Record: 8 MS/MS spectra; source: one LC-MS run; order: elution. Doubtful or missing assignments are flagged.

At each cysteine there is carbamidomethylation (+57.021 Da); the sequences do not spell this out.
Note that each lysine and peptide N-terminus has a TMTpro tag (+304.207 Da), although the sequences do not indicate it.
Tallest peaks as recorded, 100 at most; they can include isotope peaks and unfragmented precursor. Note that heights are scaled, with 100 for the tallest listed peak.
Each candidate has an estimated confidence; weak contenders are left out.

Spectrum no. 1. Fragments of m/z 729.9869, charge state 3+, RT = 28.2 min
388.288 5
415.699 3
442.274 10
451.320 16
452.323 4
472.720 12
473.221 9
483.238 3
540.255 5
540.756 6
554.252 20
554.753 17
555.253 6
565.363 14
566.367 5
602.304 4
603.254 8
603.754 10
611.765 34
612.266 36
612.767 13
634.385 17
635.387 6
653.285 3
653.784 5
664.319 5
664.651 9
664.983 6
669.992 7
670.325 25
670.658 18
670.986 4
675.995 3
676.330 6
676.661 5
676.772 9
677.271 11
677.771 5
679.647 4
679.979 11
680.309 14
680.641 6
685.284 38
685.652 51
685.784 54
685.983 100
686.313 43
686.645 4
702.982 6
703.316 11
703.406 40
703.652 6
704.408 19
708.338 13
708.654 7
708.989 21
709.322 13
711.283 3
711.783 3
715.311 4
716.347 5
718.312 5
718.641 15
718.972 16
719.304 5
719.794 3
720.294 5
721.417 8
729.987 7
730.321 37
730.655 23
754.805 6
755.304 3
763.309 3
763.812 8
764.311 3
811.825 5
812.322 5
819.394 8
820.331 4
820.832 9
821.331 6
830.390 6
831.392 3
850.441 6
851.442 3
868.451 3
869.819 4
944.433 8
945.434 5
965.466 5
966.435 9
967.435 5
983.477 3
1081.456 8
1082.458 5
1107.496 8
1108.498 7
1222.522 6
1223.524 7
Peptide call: HCNNNYDM[Oxidation]SS[Phospho]NK (leaning, 75%); else HCNNNYDM[Oxidation]S[Phospho]SNK (doubtful, 20%)
The doubt is over which residue is modified.
Identified fragments (best match):
mz,ion
451.320,y1
565.363,y2
819.394,y4
966.435,y5
1081.456,y6
442.274,b1
602.304,b2
716.347,b3
830.390,b4
415.699,b4^2+
944.433,b5
472.720,b5^2+
1107.496,b6
554.252,b6^2+
1222.522,b7
611.765,b7^2+
685.284,b8^2+
634.385,y3-98
721.417,y4-98
868.451,y5-98
983.477,y6-98
603.254,b7-17^2+
676.772,b8-17^2+
719.794,b9-18^2+
763.309,b10-98^2+
820.331,b11-98^2+
708.654,p-64^3+
729.987,p^3+
452.323,y1 13C
473.221,b5^2+ 13C
554.753,b6^2+ 13C
555.253,b6^2+ 13C2
566.367,y2 13C
603.754,b7-17^2+ 13C
612.266,b7^2+ 13C
612.767,b7^2+ 13C2
635.387,y3-98 13C
677.271,b8-17^2+ 13C
677.771,b8-17^2+ 13C2
685.784,b8^2+ 13C
720.294,b9-18^2+ 13C
831.392,b4 13C
945.434,b5 13C
967.435,y5 13C
1082.458,y6 13C
1108.498,b6 13C
1223.524,b7 13C

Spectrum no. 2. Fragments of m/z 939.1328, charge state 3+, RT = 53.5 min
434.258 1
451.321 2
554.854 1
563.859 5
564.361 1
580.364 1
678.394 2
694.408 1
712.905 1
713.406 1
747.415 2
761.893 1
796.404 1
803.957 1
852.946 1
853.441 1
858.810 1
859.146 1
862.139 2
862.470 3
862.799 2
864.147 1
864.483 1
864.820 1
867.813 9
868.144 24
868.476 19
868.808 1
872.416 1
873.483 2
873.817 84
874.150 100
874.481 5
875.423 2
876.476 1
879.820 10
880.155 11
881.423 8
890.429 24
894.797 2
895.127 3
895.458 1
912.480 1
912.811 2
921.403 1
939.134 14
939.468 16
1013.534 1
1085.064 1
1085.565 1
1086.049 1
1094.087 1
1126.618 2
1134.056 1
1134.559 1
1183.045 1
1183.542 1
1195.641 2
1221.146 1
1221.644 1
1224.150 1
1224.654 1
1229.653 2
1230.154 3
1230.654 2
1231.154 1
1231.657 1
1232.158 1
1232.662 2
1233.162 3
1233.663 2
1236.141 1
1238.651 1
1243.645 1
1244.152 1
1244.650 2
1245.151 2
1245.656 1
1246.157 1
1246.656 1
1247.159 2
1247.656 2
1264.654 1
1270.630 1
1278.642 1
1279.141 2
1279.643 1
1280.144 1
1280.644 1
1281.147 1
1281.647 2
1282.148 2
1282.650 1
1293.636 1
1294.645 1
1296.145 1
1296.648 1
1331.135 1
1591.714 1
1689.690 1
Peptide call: EITNNHLS[Phospho]S[Phospho]NDKNEK (fairly confident, 90%)
Calculated mass: 2814.3772 Da
Bond coverage: 10 of 14
Identified fragments:
mz,ion
451.321,y1
580.364,y2
694.408,y3
563.859,y4^2+
678.394,y6^2+
761.893,y7^2+
434.258,b1
876.476,b5
1013.534,b6
1126.618,b7
1689.690,b11
1183.045,b14^2+
554.854,y4-18^2+
712.905,y7-98^2+
796.404,y8-98^2+
852.946,y9-98^2+
1086.049,y13-98^2+
1195.641,b8-98
1591.714,b11-98
1134.056,b14-98^2+
939.134,p^3+
564.361,y4^2+ 13C
713.406,y7-98^2+ 13C
853.441,y9-98^2+ 13C
939.468,p^3+ 13C
1134.559,b14-98^2+ 13C
1183.542,b14^2+ 13C

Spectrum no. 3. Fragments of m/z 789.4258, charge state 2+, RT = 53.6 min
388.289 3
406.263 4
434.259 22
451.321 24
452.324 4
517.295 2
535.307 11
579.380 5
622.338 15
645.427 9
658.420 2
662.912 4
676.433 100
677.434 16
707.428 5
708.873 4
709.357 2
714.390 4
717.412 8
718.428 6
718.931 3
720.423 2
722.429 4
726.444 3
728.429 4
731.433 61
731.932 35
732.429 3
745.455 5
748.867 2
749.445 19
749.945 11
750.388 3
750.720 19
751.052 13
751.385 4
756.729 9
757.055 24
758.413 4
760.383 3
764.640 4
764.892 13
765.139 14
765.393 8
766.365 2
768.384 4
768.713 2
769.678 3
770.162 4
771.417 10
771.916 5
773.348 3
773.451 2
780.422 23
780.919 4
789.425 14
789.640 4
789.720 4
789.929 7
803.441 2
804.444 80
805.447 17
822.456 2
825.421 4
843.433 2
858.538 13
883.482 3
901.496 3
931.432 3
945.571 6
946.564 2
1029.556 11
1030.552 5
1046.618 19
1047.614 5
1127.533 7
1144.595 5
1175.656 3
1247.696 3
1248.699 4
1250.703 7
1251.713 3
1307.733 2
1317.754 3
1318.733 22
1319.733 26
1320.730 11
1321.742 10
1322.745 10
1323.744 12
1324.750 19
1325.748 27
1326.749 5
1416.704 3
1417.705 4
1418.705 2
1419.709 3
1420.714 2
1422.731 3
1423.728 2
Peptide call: ETSLS[Phospho]PQK (confident, 99%)
Calculated mass: 1576.8359 Da
Bond coverage: 7 of 7
Identified fragments:
mz,ion
451.321,y1
579.380,y2
676.433,y3
843.433,y4
1144.595,y7
434.259,b1
535.307,b2
622.338,b3
1127.533,b7
658.420,y3-18
745.455,y4-98
825.421,y4-18
858.538,y5-98
945.571,y6-98
1046.618,y7-98
517.295,b2-18
717.412,b4-18
804.444,b5-98
901.496,b6-98
1029.556,b7-98
406.263,a1
780.422,p-18^2+
789.425,p^2+
452.324,y1 13C
677.434,y3 13C
780.919,p-18^2+ 13C
789.929,p^2+ 13C
805.447,b5-98 13C
1030.552,b7-98 13C
1047.614,y7-98 13C

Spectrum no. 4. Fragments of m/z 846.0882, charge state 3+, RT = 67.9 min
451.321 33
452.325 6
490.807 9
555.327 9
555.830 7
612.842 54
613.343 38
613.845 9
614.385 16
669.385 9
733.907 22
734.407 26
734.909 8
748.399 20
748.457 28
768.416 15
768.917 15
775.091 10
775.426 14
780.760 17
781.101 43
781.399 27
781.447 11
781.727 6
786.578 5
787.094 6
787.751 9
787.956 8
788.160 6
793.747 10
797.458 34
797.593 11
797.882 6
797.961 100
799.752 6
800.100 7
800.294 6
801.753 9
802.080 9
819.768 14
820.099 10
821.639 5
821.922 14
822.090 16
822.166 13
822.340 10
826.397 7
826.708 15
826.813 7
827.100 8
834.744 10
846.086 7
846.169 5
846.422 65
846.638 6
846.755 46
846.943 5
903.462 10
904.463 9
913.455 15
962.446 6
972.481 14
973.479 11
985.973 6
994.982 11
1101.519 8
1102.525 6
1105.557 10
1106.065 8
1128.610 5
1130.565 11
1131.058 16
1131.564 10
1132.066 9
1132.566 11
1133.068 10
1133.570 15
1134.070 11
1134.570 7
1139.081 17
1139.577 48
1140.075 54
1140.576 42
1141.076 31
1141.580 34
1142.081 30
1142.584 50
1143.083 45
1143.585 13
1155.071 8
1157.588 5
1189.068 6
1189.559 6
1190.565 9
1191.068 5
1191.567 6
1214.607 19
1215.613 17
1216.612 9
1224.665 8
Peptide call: NKEEDLES[Phospho]CEYK (confident, 99%)
Calculated mass: 2535.2386 Da
Bond coverage: 8 of 11
Identified fragments:
mz,ion
451.321,y1
614.385,y2
903.462,y4
490.807,b3^2+
555.327,b4^2+
1224.665,b5
612.842,b5^2+
669.385,b6^2+
733.907,b7^2+
972.481,y5-98
1101.519,y6-98
1214.607,y7-98
768.416,b8-98^2+
846.086,p^3+
452.325,y1 13C
555.830,b4^2+ 13C
613.343,b5^2+ 13C
613.845,b5^2+ 13C2
734.407,b7^2+ 13C
734.909,b7^2+ 13C2
768.917,b8-98^2+ 13C
904.463,y4 13C
973.479,y5-98 13C
1102.525,y6-98 13C
1215.613,y7-98 13C
1216.612,y7-98 13C2

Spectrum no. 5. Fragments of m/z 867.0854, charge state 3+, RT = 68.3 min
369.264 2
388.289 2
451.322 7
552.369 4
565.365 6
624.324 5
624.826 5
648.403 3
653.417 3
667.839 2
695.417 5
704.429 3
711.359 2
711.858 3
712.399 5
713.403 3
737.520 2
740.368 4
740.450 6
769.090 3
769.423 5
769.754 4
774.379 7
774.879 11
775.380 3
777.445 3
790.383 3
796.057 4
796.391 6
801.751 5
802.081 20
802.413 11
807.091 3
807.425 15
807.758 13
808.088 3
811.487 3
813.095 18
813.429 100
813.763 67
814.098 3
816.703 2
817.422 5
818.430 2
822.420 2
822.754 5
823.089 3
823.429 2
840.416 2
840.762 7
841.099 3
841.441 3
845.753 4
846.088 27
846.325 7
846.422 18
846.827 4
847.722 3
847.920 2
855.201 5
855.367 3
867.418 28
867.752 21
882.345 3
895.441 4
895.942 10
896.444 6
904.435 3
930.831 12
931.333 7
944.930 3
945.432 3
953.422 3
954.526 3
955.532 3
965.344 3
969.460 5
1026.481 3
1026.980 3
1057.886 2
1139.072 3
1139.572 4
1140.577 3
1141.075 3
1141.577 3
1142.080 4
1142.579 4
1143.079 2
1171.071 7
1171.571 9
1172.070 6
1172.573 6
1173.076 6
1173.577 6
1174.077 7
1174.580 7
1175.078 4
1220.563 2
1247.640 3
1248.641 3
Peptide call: RAYPYYESSGS[Phospho]LEM[Oxidation]NK (fairly confident, 90%)
Calculated mass: 2598.2323 Da
Bond coverage: 9 of 15
Identified fragments:
mz,ion
451.322,y1
565.365,y2
712.399,y3
954.526,y5
695.417,b3
955.532,b5
1247.640,b7
624.324,b7^2+
667.839,b8^2+
711.359,b9^2+
648.403,y3-64
777.445,y4-64
823.429,y4-18
774.379,b11-98^2+
895.441,b13-98^2+
845.753,p-64^3+
624.826,b7^2+ 13C
711.858,b9^2+ 13C
713.403,y3 13C
774.879,b11-98^2+ 13C
775.380,b11-98^2+ 13C2
1248.641,b7 13C

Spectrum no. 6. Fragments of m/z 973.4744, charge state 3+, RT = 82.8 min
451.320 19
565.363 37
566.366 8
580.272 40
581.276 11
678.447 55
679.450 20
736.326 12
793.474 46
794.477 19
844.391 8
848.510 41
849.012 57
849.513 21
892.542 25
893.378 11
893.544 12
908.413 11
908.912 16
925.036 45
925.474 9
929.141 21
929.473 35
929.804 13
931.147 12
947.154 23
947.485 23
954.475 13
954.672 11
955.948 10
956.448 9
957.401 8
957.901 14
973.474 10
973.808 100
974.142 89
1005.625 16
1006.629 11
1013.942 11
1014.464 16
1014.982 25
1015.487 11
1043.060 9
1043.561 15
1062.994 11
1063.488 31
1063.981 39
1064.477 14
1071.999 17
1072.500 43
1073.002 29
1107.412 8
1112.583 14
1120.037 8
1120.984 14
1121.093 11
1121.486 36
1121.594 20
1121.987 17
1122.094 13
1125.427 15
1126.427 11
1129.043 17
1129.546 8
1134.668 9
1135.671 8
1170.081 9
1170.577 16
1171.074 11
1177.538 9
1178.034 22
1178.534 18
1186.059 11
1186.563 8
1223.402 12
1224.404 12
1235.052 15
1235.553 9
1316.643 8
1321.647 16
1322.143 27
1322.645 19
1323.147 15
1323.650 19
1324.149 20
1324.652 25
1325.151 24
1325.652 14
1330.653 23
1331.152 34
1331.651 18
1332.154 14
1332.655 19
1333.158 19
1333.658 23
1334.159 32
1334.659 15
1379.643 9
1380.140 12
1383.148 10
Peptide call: CDSS[Phospho]NCDKEELVDINK (leaning, 75%); else CDS[Phospho]SNCDKEELVDINK (doubtful, 25%)
The doubt is over which residue is modified.
Identified fragments (best match):
mz,ion
451.320,y1
565.363,y2
678.447,y3
793.474,y4
892.542,y5
1005.625,y6
1134.668,y7
848.510,y9^2+
1043.060,y12^2+
1170.081,y14^2+
580.272,b2
1223.402,b7
957.401,b10^2+
1013.942,b11^2+
1120.984,b13^2+
1177.538,b14^2+
1121.093,y14-98^2+
736.326,b4-98
1125.427,b7-98
908.413,b10-98^2+
1071.999,b13-98^2+
973.474,p^3+
566.366,y2 13C
581.276,b2 13C
679.450,y3 13C
794.477,y4 13C
849.012,y9^2+ 13C
849.513,y9^2+ 13C2
893.544,y5 13C
908.912,b10-98^2+ 13C
957.901,b10^2+ 13C
1006.629,y6 13C
1043.561,y12^2+ 13C
1072.500,b13-98^2+ 13C
1073.002,b13-98^2+ 13C2
1121.486,b13^2+ 13C
1121.594,y14-98^2+ 13C
1121.987,b13^2+ 13C2
1122.094,y14-98^2+ 13C2
1126.427,b7-98 13C
1135.671,y7 13C
1170.577,y14^2+ 13C
1171.074,y14^2+ 13C2
1178.034,b14^2+ 13C
1178.534,b14^2+ 13C2
1224.404,b7 13C

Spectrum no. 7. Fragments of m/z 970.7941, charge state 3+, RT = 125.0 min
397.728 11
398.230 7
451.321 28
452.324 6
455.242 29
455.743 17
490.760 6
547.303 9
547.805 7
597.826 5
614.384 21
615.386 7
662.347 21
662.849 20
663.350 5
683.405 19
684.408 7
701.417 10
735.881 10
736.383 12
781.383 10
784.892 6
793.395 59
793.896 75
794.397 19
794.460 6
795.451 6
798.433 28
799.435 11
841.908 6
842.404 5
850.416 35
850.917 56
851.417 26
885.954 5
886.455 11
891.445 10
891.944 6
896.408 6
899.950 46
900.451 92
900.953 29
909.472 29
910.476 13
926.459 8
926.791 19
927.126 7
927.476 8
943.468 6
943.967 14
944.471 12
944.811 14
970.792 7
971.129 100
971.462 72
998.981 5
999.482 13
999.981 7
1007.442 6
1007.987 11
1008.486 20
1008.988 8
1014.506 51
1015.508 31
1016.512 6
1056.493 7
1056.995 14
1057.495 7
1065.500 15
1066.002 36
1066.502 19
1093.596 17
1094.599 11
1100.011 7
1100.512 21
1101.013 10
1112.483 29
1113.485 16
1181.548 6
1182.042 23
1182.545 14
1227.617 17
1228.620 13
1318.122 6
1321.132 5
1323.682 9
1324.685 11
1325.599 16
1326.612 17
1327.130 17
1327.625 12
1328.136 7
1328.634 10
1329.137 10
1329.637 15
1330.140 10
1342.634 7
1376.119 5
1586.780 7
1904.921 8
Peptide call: RAFDDAITEFDNVSEDS[Phospho]YK (confident, 99%)
Calculated mass: 2909.3617 Da
Bond coverage: 15 of 18
Identified fragments:
mz,ion
451.321,y1
614.384,y2
781.383,y3
896.408,y4
1112.483,y6
1325.599,y8
397.728,b4^2+
909.472,b5
455.242,b5^2+
490.760,b6^2+
1093.596,b7
547.303,b7^2+
597.826,b8^2+
1323.682,b9
662.347,b9^2+
735.881,b10^2+
793.395,b11^2+
850.416,b12^2+
899.950,b13^2+
943.468,b14^2+
1007.987,b15^2+
1065.500,b16^2+
683.405,y3-98
798.433,y4-98
927.476,y5-98
1007.442,y5-18
1014.506,y6-98
1227.617,y8-98
1342.634,y9-98
841.908,b12-17^2+
891.445,b13-17^2+
998.981,b15-18^2+
999.482,b15-17^2+
1056.493,b16-18^2+
1056.995,b16-17^2+
1100.011,b17-98^2+
1181.548,b18-98^2+
970.792,p^3+
398.230,b4^2+ 13C
452.324,y1 13C
455.743,b5^2+ 13C
547.805,b7^2+ 13C
615.386,y2 13C
662.849,b9^2+ 13C
663.350,b9^2+ 13C2
684.408,y3-98 13C
736.383,b10^2+ 13C
793.896,b11^2+ 13C
794.397,b11^2+ 13C2
799.435,y4-98 13C
842.404,b12-17^2+ 13C
850.917,b12^2+ 13C
851.417,b12^2+ 13C2
891.944,b13-17^2+ 13C
900.451,b13^2+ 13C
900.953,b13^2+ 13C2
910.476,b5 13C
999.981,b15-17^2+ 13C
1008.486,b15^2+ 13C
1008.988,b15^2+ 13C2
1015.508,y6-98 13C
1016.512,y6-98 13C2
1057.495,b16-17^2+ 13C
1066.002,b16^2+ 13C
1066.502,b16^2+ 13C2
1094.599,b7 13C
1113.485,y6 13C
1228.620,y8-98 13C
1324.685,b9 13C
1326.612,y8 13C
1327.625,y8 13C2
1328.634,y8 13C3

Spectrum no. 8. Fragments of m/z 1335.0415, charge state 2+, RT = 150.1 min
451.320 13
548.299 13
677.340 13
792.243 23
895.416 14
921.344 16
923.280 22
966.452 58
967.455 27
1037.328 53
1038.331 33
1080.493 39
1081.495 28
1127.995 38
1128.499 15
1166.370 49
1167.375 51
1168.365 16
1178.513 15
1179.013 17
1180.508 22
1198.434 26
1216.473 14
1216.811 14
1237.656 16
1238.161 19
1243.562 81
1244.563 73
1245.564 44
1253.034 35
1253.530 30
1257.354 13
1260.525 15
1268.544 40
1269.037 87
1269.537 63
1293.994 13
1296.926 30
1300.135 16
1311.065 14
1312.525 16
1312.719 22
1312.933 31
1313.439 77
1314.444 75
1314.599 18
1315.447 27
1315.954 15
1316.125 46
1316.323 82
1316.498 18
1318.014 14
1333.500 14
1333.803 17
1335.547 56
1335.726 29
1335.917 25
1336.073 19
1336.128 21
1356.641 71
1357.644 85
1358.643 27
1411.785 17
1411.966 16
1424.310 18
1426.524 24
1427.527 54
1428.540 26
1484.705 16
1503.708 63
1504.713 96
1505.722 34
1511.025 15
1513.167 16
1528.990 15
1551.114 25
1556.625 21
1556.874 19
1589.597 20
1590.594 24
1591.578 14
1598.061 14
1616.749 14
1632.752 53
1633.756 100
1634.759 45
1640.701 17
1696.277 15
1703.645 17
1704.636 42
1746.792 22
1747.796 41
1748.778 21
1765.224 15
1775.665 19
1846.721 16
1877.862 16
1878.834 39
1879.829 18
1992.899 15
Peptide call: NEEM[Oxidation]AANYLFENMNDFT[Phospho]SE (tentative, 50%); else NEEM[Oxidation]AANYLFENMNDFTS[Phospho]E (tentative, 45%)
The doubt is over which residue is modified.
Identified fragments (best match):
mz,ion
792.243,y6
923.280,y7
1037.328,y8
1166.370,y9
1313.439,y10
1426.524,y11
1589.597,y12
548.299,b2
677.340,b3
895.416,b5
966.452,b6
1080.493,b7
1243.562,b8
1356.641,b9
1503.708,b10
1632.752,b11
1746.792,b12
967.455,b6 13C
1038.331,y8 13C
1081.495,b7 13C
1167.375,y9 13C
1244.563,b8 13C
1245.564,b8 13C2
1314.444,y10 13C
1315.447,y10 13C2
1357.644,b9 13C
1358.643,b9 13C2
1504.713,b10 13C
1505.722,b10 13C2
1590.594,y12 13C
1633.756,b11 13C
1634.759,b11 13C2
1747.796,b12 13C

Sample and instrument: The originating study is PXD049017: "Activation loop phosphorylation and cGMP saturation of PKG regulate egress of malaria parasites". Organism: Plasmodium falciparum 3D7. The sample: strain: 3D7; material: schizonts; treatment: compound 2 for 2 h then washout for 15 min; extract: phosphopeptides (SMOAC TiO2 and Fe-NTA), high pH reversed-phase fraction; tmt mix: PKG-GFP control, pkg T695A and pkg T695E lines (rapamycin treated), 3 biological x 2 technical replicates; fraction: 4. The proteins underwent trypsin digestion. Fragment spectra were generated by CID and measured on Orbitrap Eclipse.